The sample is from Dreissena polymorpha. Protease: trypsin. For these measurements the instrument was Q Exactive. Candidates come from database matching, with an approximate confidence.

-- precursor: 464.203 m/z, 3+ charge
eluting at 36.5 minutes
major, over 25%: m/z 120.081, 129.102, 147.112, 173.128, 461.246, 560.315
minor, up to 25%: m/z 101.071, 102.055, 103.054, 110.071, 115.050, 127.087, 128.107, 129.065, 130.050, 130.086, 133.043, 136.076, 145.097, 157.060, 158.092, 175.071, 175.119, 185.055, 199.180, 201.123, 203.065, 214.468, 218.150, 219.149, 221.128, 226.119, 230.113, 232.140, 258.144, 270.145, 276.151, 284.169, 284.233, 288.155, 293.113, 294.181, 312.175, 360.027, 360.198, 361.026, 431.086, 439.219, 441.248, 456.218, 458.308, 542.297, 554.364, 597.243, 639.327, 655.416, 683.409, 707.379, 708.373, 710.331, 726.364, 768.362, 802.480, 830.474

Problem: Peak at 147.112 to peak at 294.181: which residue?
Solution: They sit 147.069 apart, and that matches phenylalanine (F) (residue mass 147.068).

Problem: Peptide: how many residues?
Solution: It contains 11 residues.

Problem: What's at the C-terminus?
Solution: Lysine (K).

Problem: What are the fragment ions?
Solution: 101.07 Q immonium | 120.08 F immonium | 129.10 y1-H2O | 130.09 y1-NH3 | 133.04 C(cam) immonium | 147.11 y1 | 175.07 a2 | 185.06 b2-H2O | 203.07 b2 | 221.13 y3(2+) | 294.18 y2 | 441.25 y3 | 542.30 y4 | 768.36 y6-NH3

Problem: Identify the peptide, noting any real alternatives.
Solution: DSC[Carbamidomethyl]DKQDTFFK (confidence 99%)

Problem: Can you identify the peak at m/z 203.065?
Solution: Identity of m/z 203.065: b2 - the first 2 residues (DS), charge 1+.

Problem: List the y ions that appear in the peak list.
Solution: y1, y2, y3 and y4.